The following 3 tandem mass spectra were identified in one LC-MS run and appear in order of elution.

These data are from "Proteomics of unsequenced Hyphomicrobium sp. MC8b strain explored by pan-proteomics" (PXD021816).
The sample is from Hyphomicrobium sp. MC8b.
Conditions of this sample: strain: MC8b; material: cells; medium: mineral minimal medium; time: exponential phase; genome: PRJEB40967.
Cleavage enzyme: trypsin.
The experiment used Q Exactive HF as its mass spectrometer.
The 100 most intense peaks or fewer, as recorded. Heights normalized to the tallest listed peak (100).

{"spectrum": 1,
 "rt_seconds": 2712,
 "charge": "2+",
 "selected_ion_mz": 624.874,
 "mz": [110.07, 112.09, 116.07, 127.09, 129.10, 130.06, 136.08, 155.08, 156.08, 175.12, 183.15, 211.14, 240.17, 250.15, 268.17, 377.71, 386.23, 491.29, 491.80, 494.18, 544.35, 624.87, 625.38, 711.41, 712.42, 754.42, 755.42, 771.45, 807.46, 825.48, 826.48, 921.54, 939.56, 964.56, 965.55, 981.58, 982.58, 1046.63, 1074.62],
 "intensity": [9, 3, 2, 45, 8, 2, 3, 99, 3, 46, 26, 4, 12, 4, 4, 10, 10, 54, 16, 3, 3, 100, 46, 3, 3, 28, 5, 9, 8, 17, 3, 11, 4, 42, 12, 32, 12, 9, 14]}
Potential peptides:
* GPIPLPTRIER, probable
Marked peaks: 112.09: Imm-R-NH3, 127.09: a2+, 155.08: b2+, 156.08: b2+ M+1, 175.12: y1+, 183.15: internal PI-CO, 211.14: internal PI, 240.17: a3+, 250.15: b3-H2O+, 268.17: b3+, 377.71: y6-NH3++, 386.23: y6++, 491.29: y8++, 491.80: y8++ M+1, 624.87: prec++, 625.38: prec++ M+1, 754.42: y6-NH3+, 755.42: y6-NH3+ M+1, 771.45: y6+, 964.56: y8-NH3+, 965.55: y8-NH3+ M+1, 981.58: y8+, 982.58: y8+ M+1, 1046.63: a10+, 1074.62: b10+

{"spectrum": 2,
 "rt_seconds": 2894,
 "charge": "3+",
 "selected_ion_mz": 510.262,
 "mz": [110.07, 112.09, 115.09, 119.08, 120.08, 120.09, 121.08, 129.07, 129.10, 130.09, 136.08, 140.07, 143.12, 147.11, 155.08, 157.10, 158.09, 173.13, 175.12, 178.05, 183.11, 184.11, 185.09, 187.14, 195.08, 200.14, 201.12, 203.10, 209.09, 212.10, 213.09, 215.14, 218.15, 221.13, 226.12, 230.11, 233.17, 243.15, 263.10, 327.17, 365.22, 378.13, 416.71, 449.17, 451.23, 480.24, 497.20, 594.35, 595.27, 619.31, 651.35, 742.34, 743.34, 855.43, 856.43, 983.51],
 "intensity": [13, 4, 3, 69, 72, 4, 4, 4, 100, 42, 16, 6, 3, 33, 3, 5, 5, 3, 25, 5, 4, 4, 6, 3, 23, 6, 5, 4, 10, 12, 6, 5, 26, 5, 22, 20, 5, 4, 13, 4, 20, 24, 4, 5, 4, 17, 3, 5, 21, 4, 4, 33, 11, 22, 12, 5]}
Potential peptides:
* TQTTNKLFDDFAK, probable
Marked peaks: 120.08: Imm-F, 121.08: Imm-F M+1, 129.10: y1-H2O+, 130.09: y1-NH3+, 147.11: y1+, 183.11: y3++, 185.09: internal TT-H2O, 200.14: y2-H2O+, 201.12: y2-NH3+, 203.10: internal TT, 212.10: b2-H2O+, 213.09: b2-NH3+, 218.15: y2+, 230.11: b2+, 243.15: internal NK, 263.10: internal FD, 365.22: y3+, 378.13: internal FDD, 449.17: internal DDFA, 480.24: y4+, 595.27: y5+, 742.34: y6+, 743.34: y6+ M+1, 855.43: y7+, 856.43: y7+ M+1, 983.51: y8+

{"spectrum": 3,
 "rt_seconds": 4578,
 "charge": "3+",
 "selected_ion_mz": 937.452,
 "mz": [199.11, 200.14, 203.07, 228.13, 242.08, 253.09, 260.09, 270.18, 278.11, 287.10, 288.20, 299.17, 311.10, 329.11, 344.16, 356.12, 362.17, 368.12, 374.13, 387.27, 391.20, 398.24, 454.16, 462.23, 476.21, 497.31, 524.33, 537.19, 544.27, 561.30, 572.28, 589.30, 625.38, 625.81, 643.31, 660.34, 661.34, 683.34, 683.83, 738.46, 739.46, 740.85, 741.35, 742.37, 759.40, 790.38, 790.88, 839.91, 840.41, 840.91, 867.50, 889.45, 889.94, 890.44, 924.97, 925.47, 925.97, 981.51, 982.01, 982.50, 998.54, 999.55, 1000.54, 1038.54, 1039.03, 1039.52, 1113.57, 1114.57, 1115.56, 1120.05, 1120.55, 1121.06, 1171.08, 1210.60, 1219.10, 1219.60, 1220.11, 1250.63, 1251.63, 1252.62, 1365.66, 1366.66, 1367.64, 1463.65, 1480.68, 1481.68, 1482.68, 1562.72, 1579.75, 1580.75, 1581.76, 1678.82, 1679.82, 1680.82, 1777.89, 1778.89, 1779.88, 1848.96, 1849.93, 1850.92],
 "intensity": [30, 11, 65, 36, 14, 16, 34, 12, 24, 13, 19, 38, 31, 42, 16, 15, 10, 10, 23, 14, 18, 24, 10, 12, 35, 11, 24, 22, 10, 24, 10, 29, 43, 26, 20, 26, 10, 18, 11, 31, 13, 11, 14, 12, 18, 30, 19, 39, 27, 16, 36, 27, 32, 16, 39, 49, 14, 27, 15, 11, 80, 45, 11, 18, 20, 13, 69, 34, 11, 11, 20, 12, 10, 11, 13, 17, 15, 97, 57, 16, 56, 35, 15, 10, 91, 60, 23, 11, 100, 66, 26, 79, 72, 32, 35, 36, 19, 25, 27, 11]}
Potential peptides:
* SDGNPTYNLAVVVDDHDMEITHVIR, confident
Marked peaks: 199.11: internal PT, 200.14: internal NL-CO, 203.07: b2+, 228.13: internal NL, 242.08: b3-H2O+, 253.09: internal DH, 260.09: b3+, 270.18: internal AVV, 278.11: internal YN, 287.10: internal DGN, 288.20: y2+, 299.17: internal NLA, 344.16: internal PTY-H2O, 356.12: b4-H2O+, 362.17: internal PTY, 368.12: internal DDH, 374.13: b4+, 387.27: y3+, 391.20: internal YNL, 398.24: internal NLAV, 454.16: b5-NH3+, 462.23: internal YNLA, 476.21: internal NPTY, 524.33: y4+, 589.30: internal PTYNL, 625.38: y5+, 625.81: y10++, 660.34: internal PTYNLA, 683.34: y11++, 738.46: y6+, 739.46: y6+ M+1, 740.85: y12++, 741.35: y12++ M+1, 790.38: y13++, 790.88: y13++ M+1, 839.91: y14++, 840.41: y14++ M+1, 840.91: y14++ M+2, 867.50: y7+, 889.45: y15++, 889.94: y15++ M+1, 890.44: y15++ M+2, 924.97: y16++, 925.47: y16++ M+1, 925.97: y16++ M+2, 981.51: y17++, 998.54: y8+, 999.55: y8+ M+1, 1038.54: y18++, 1039.03: y18++ M+1, 1113.57: y9+, 1114.57: y9+ M+1, 1120.05: y19++, 1120.55: y19++ M+1, 1121.06: y19++ M+2, 1210.60: y21-NH3++, 1219.10: y21++, 1219.60: y21++ M+1, 1220.11: y21++ M+2, 1250.63: y10+, 1251.63: y10+ M+1, 1365.66: y11+, 1366.66: y11+ M+1, 1463.65: y12-NH3+, 1480.68: y12+, 1481.68: y12+ M+1, 1482.68: y12+ M+2, 1562.72: y13-NH3+, 1579.75: y13+, 1580.75: y13+ M+1, 1581.76: y13+ M+2, 1678.82: y14+, 1679.82: y14+ M+1, 1680.82: y14+ M+2, 1777.89: y15+, 1778.89: y15+ M+1, 1779.88: y15+ M+2